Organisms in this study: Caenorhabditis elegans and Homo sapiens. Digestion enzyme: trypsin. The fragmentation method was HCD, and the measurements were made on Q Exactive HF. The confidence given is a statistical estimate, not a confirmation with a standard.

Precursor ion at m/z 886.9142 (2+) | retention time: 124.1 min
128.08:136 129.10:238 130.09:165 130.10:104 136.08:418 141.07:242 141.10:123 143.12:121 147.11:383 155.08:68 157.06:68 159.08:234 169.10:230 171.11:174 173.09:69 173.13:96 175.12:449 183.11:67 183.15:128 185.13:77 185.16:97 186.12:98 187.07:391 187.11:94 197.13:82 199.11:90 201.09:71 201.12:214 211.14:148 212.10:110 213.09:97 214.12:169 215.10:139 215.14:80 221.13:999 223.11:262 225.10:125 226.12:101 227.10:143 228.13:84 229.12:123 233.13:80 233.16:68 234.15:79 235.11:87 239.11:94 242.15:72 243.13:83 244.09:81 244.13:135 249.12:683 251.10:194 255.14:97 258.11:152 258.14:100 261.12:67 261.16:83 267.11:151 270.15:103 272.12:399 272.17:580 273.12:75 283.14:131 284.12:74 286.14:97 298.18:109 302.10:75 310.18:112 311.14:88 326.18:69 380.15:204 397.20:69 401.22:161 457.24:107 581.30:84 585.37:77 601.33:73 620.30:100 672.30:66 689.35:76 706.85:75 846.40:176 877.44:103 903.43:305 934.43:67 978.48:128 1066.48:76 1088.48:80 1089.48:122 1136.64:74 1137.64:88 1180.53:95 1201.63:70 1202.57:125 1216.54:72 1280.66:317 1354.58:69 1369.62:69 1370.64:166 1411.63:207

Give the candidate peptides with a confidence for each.
#1 TFIGSSNYGPEYFYK	99%

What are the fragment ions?
y1-H2O = 129.10, y1-NH3 = 130.09, immonium Y = 136.08, y1 = 147.11, a2 = 221.13, b2 = 249.12, IGS internal = 258.14, GPE internal = 284.12, y2 = 310.18, b4-H2O = 401.22, y3 = 457.24, y4 = 620.30, y6 = 846.40, y7 = 903.43, y8 = 1066.48, y9 = 1180.53, y11 = 1354.58, y12 = 1411.63

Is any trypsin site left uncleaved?
The peptide contains none.